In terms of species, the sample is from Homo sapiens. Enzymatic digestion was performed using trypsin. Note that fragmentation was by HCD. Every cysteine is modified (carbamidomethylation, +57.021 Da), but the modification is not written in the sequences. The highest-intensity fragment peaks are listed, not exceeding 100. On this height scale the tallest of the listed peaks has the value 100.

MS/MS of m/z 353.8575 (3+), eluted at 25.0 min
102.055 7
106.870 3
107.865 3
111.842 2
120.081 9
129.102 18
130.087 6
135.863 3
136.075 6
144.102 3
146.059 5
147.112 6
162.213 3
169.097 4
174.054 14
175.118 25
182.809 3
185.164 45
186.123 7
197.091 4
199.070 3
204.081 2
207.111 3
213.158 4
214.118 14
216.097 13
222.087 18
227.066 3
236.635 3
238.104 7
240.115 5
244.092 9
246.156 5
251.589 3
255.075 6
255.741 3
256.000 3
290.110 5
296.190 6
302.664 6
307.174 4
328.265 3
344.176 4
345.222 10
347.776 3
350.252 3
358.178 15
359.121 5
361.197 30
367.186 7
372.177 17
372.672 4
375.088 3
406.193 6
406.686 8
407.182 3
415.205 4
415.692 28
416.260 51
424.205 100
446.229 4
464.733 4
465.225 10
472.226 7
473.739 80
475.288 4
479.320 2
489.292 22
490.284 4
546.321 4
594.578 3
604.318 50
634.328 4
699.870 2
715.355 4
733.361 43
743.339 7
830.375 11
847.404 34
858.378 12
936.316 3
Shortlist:
* LVNEDKWR (confident)
Monoisotopic mass: 1058.5509 Da
Share of listed intensity explained: 63%
Order not fixed by the main ion series: none
What each peak is: 424.205 -> y6^2; 473.739 -> y7^2; 604.318 -> y4; 185.164 -> a2; 733.361 -> y5; 847.404 -> y6; 361.197 -> y2; 415.692 -> y6-NH3^2; 175.118 -> y1; 489.292 -> y3; 358.178 -> y5-H2O^2; 214.118 -> internal VN; 216.097 -> internal NE-CO; 830.375 -> y6-NH3; 465.225 -> y7-NH3^2; 244.092 -> internal NE; 186.123 -> internal VN-CO; 102.055 -> imm E; 367.186 -> y5^2; 302.664 -> y4^2; 359.121 -> internal NED; 213.158 -> b2; 715.355 -> y5-H2O; 464.733 -> y7-H2O^2; 236.635 -> y3-NH3^2